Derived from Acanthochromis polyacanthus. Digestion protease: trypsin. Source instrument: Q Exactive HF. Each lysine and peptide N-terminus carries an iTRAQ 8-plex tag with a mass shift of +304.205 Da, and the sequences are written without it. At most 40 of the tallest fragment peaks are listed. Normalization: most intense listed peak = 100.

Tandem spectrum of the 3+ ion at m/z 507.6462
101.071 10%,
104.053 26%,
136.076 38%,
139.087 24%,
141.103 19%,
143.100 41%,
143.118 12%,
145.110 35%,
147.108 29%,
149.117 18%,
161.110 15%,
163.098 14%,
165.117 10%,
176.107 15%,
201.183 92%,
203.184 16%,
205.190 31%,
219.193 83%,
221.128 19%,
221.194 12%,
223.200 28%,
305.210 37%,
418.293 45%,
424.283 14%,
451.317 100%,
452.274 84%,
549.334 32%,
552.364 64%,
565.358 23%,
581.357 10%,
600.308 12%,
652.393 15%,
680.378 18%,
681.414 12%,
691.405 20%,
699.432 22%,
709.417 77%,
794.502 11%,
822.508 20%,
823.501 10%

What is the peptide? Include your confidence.
FISGIFTK, high, 99%

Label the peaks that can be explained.
305.210 → whole tag
424.283 → a1
451.317 → y1
452.274 → b1
552.364 → y2
565.358 → b2
652.393 → b3
681.414 → y3-18
691.405 → b4-18
699.432 → y3
709.417 → b4
794.502 → y4-18
822.508 → b5

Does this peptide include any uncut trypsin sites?
No, none.

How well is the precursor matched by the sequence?
m/z calculated: 507.6481. Resulting error: -3.7 ppm.